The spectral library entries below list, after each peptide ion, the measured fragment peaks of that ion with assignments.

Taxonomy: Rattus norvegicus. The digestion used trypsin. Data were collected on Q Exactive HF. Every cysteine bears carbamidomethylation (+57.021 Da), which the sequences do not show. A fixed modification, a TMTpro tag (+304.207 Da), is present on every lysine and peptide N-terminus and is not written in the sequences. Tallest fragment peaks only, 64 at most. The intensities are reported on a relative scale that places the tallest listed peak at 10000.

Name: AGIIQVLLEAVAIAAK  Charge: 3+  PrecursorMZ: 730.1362
x: 199.180 abundance: 147 label: int(II-CO)
x: 227.175 abundance: 293 label: int(II)
x: 230.170 abundance: 227
x: 242.150 abundance: 361 label: int(IQ)
x: 243.134 abundance: 571 label: int(LE)
x: 305.214 abundance: 200 label: cleaved tag
x: 314.171 abundance: 314 label: int(LEA)
x: 348.256 abundance: 232 label: a1
x: 356.218 abundance: 435 label: int(LLE)
x: 388.288 abundance: 115
x: 393.752 abundance: 125
x: 427.255 abundance: 116 label: int(LLEA)
x: 443.286 abundance: 314
x: 450.316 abundance: 117
x: 451.320 abundance: 2064 label: y1
x: 455.285 abundance: 129 label: int(VLLE)
x: 521.354 abundance: 224
x: 522.357 abundance: 3284 label: y2
x: 546.357 abundance: 1305 label: b3
x: 592.391 abundance: 193
x: 593.394 abundance: 3032 label: y3
x: 659.441 abundance: 2222 label: b4
x: 676.467 abundance: 177
x: 705.475 abundance: 112
x: 706.479 abundance: 1843 label: y4
x: 759.503 abundance: 135 label: a5
x: 776.512 abundance: 103
x: 777.515 abundance: 1659 label: y5
x: 786.496 abundance: 191
x: 787.499 abundance: 5435 label: b5
x: 858.573 abundance: 217 label: a6
x: 876.583 abundance: 514 label: y6
x: 885.565 abundance: 135
x: 886.567 abundance: 10000 label: b6
x: 947.620 abundance: 214 label: y7
x: 999.651 abundance: 8652 label: b7
x: 1076.663 abundance: 135 label: y8
x: 1112.735 abundance: 4043 label: b8
x: 1241.778 abundance: 2372 label: b9
x: 1312.815 abundance: 1154 label: b10
P(correct): 99%

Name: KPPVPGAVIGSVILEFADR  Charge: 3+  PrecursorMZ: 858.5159
x: 175.119 abundance: 1367 label: y1
x: 226.118 abundance: 541 label: int(PGA)
x: 230.170 abundance: 426
x: 233.180 abundance: 235
x: 294.181 abundance: 597 label: int(PPV)
x: 297.192 abundance: 379
x: 305.214 abundance: 500 label: cleaved tag
x: 325.187 abundance: 560 label: int(VPGA)
x: 388.288 abundance: 414
x: 438.271 abundance: 224 label: int(PGAVI)
x: 508.251 abundance: 687 label: y4
x: 519.292 abundance: 217 label: int(PPVPGA)
x: 576.380 abundance: 649
x: 577.380 abundance: 1591
x: 580.390 abundance: 451
x: 581.394 abundance: 522
x: 582.397 abundance: 1327
x: 618.360 abundance: 300
x: 637.293 abundance: 325 label: y5
x: 709.521 abundance: 952 label: a1
x: 736.514 abundance: 248
x: 737.516 abundance: 5312 label: b1
x: 750.378 abundance: 694 label: y6
x: 834.569 abundance: 731 label: b2
x: 842.558 abundance: 293
x: 845.575 abundance: 267
x: 863.461 abundance: 991 label: y7
x: 869.554 abundance: 246
x: 870.553 abundance: 767
x: 873.564 abundance: 492
x: 875.570 abundance: 697
x: 903.626 abundance: 657 label: a3
x: 962.531 abundance: 444 label: y8
x: 1002.695 abundance: 3582 label: a4
x: 1030.690 abundance: 7529 label: b4
x: 1049.562 abundance: 834 label: y9
x: 1106.583 abundance: 3899 label: y10
x: 1184.764 abundance: 815 label: b6
x: 1219.668 abundance: 3008 label: y11
x: 1227.806 abundance: 538 label: a7
x: 1255.801 abundance: 2605 label: b7
x: 1318.736 abundance: 1210 label: y12
x: 1326.875 abundance: 433 label: a8
x: 1354.870 abundance: 2659 label: b8
x: 1369.736 abundance: 343
x: 1389.772 abundance: 548 label: y13
x: 1446.795 abundance: 936 label: y14
x: 1467.954 abundance: 855 label: b9
x: 1524.975 abundance: 469 label: b10
x: 1525.834 abundance: 279 label: y15-H2O
x: 1543.847 abundance: 10000 label: y15
x: 1593.997 abundance: 540 label: b11-H2O
x: 1612.007 abundance: 657 label: b11
x: 1642.914 abundance: 338 label: y16
x: 1662.907 abundance: 363
x: 1693.064 abundance: 572 label: b12-H2O
x: 1711.075 abundance: 223 label: b12
x: 1739.968 abundance: 695 label: y17
x: 1824.159 abundance: 305 label: b13
x: 1837.020 abundance: 8560 label: y18
x: 2263.293 abundance: 208
x: 2413.393 abundance: 2301
x: 2417.407 abundance: 2986
x: 2573.527 abundance: 5366 label: precursor
P(correct): 99%

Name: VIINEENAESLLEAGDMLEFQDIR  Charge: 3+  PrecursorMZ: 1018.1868
x: 120.081 abundance: 616 label: imm. F
x: 121.028 abundance: 420
x: 136.076 abundance: 701
x: 138.055 abundance: 2788
x: 168.066 abundance: 1013
x: 175.119 abundance: 1566 label: y1
x: 186.076 abundance: 643
x: 186.087 abundance: 478 label: int(NA)
x: 201.087 abundance: 375 label: int(AE)
x: 201.123 abundance: 472 label: int(SL)
x: 204.087 abundance: 2094
x: 226.119 abundance: 579
x: 243.134 abundance: 572 label: int(LE)
x: 244.093 abundance: 967 label: int(NE)
x: 270.108 abundance: 610
x: 274.092 abundance: 1076
x: 288.203 abundance: 3523 label: y2
x: 305.214 abundance: 379 label: cleaved tag
x: 315.130 abundance: 409 label: int(ENA)
x: 355.125 abundance: 406 label: int(NEE-H2O)
x: 366.140 abundance: 467
x: 373.136 abundance: 510 label: int(NEE)
x: 403.230 abundance: 656 label: y3
x: 404.283 abundance: 1567 label: b1
x: 451.320 abundance: 937
x: 517.367 abundance: 2781 label: b2
x: 531.288 abundance: 590 label: y4
x: 580.362 abundance: 420
x: 588.331 abundance: 1371
x: 630.451 abundance: 4602 label: b3
x: 661.383 abundance: 410
x: 678.357 abundance: 1924 label: y5
x: 744.494 abundance: 3328 label: b4
x: 749.907 abundance: 449
x: 807.399 abundance: 2189 label: y6
x: 813.443 abundance: 601
x: 873.536 abundance: 4048 label: b5
x: 912.513 abundance: 475
x: 920.484 abundance: 1588 label: y7
x: 995.548 abundance: 505
x: 1002.579 abundance: 4932 label: b6
x: 1051.524 abundance: 2610 label: y8
x: 1099.595 abundance: 431 label: b7-NH3
x: 1116.621 abundance: 3511 label: b7
x: 1166.550 abundance: 1554 label: y9
x: 1168.646 abundance: 612
x: 1170.635 abundance: 580 label: b8-NH3
x: 1187.659 abundance: 10000 label: b8
x: 1223.573 abundance: 5732 label: y10
x: 1294.610 abundance: 4277 label: y11
x: 1299.677 abundance: 727 label: b9-NH3
x: 1316.703 abundance: 1946 label: b9
x: 1357.711 abundance: 349
x: 1368.697 abundance: 1025
x: 1385.720 abundance: 2878 label: b10-H2O
x: 1403.735 abundance: 1185 label: b10
x: 1405.641 abundance: 859 label: y12-H2O
x: 1423.653 abundance: 3806 label: y12
x: 1498.804 abundance: 590 label: b11-H2O
x: 1516.819 abundance: 378 label: b11
x: 1536.736 abundance: 2305 label: y13
x: 1649.821 abundance: 452 label: y14
x: 1736.853 abundance: 667 label: y15
x: 1970.897 abundance: 2715
P(correct): 99%

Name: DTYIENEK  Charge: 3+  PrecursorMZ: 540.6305
x: 110.071 abundance: 130
x: 119.049 abundance: 102
x: 136.076 abundance: 3501 label: imm. Y
x: 181.061 abundance: 176
x: 185.056 abundance: 119
x: 194.647 abundance: 272
x: 199.071 abundance: 179
x: 209.056 abundance: 177
x: 215.139 abundance: 168 label: int(IE-CO)
x: 216.098 abundance: 221 label: int(EN-CO)
x: 226.082 abundance: 843 label: int(EN-H2O)
x: 226.163 abundance: 126 label: y1++
x: 230.170 abundance: 450
x: 232.177 abundance: 107
x: 233.180 abundance: 178
x: 243.134 abundance: 226 label: int(IE)
x: 244.093 abundance: 290 label: int(EN)
x: 260.656 abundance: 194
x: 281.679 abundance: 242 label: y2-H2O++
x: 295.677 abundance: 107
x: 305.214 abundance: 1050 label: cleaved tag
x: 310.103 abundance: 137
x: 323.225 abundance: 119
x: 337.113 abundance: 204
x: 338.098 abundance: 129
x: 362.701 abundance: 143
x: 388.288 abundance: 961
x: 420.241 abundance: 1559 label: b1
x: 450.317 abundance: 196
x: 451.320 abundance: 3542 label: y1
x: 477.263 abundance: 287
x: 477.300 abundance: 102
x: 493.294 abundance: 472 label: a2
x: 503.278 abundance: 690 label: b2-H2O
x: 520.283 abundance: 221
x: 521.289 abundance: 4998 label: b2
x: 562.352 abundance: 573 label: y2-H2O
x: 580.362 abundance: 1455 label: y2
x: 590.345 abundance: 165
x: 612.331 abundance: 188
x: 638.347 abundance: 197
x: 640.326 abundance: 558
x: 655.354 abundance: 154
x: 656.357 abundance: 3298 label: a3
x: 658.384 abundance: 177
x: 660.352 abundance: 260
x: 666.342 abundance: 1075 label: b3-H2O
x: 677.378 abundance: 883 label: y3-NH3
x: 683.349 abundance: 475
x: 684.352 abundance: 10000 label: b3
x: 694.405 abundance: 1730 label: y3
x: 705.374 abundance: 189
x: 769.441 abundance: 725 label: a4
x: 788.411 abundance: 364
x: 796.436 abundance: 120
x: 797.436 abundance: 2029 label: b4
x: 805.436 abundance: 406 label: y4-H2O
x: 806.421 abundance: 1333 label: y4-NH3
x: 823.447 abundance: 875 label: y4
x: 834.416 abundance: 223
x: 898.477 abundance: 114 label: a5
x: 919.506 abundance: 121 label: y5-NH3
x: 926.478 abundance: 897 label: b5
x: 1079.715 abundance: 139
P(correct): 99%

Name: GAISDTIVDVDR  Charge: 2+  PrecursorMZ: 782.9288
x: 110.071 abundance: 732
x: 116.071 abundance: 155
x: 120.081 abundance: 262
x: 136.076 abundance: 311
x: 138.055 abundance: 141
x: 158.092 abundance: 191 label: y1-NH3
x: 175.119 abundance: 2654 label: y1
x: 230.170 abundance: 612
x: 232.177 abundance: 137
x: 233.180 abundance: 281
x: 273.119 abundance: 342 label: y2-NH3
x: 290.146 abundance: 144 label: y2
x: 305.214 abundance: 538 label: cleaved tag
x: 323.225 abundance: 742
x: 362.236 abundance: 303 label: b1
x: 388.288 abundance: 167
x: 389.214 abundance: 2317 label: y3
x: 405.278 abundance: 159 label: a2
x: 418.298 abundance: 165
x: 433.273 abundance: 592 label: b2
x: 451.320 abundance: 607
x: 487.214 abundance: 147 label: y4-NH3
x: 504.241 abundance: 287 label: y4
x: 538.352 abundance: 175
x: 546.357 abundance: 631 label: b3
x: 603.310 abundance: 196 label: y5
x: 633.389 abundance: 204 label: b4
x: 667.396 abundance: 208
x: 711.362 abundance: 161
x: 716.396 abundance: 154 label: y6
x: 748.416 abundance: 978 label: b5
x: 760.915 abundance: 163
x: 787.344 abundance: 126
x: 805.419 abundance: 160
x: 817.441 abundance: 2654 label: y7
x: 831.453 abundance: 290 label: b6-H2O
x: 849.463 abundance: 876 label: b6
x: 932.469 abundance: 352 label: y8
x: 944.538 abundance: 151 label: b7-H2O
x: 962.548 abundance: 511 label: b7
x: 1016.507 abundance: 149
x: 1019.501 abundance: 682 label: y9
x: 1050.621 abundance: 145
x: 1061.618 abundance: 200 label: b8
x: 1132.585 abundance: 357 label: y10
x: 1176.643 abundance: 829 label: b9
x: 1203.620 abundance: 300 label: y11
x: 1229.601 abundance: 231
x: 1234.614 abundance: 369
x: 1260.645 abundance: 316
x: 1332.678 abundance: 298
x: 1335.687 abundance: 456
x: 1362.701 abundance: 340
x: 1386.693 abundance: 764
x: 1389.701 abundance: 188
x: 1390.734 abundance: 447 label: b11
x: 1391.711 abundance: 722
x: 1403.713 abundance: 5889
x: 1408.728 abundance: 7827
x: 1434.719 abundance: 537
x: 1437.727 abundance: 293
x: 1545.830 abundance: 494
x: 1564.736 abundance: 1022
x: 1564.849 abundance: 10000 label: precursor
P(correct): 99%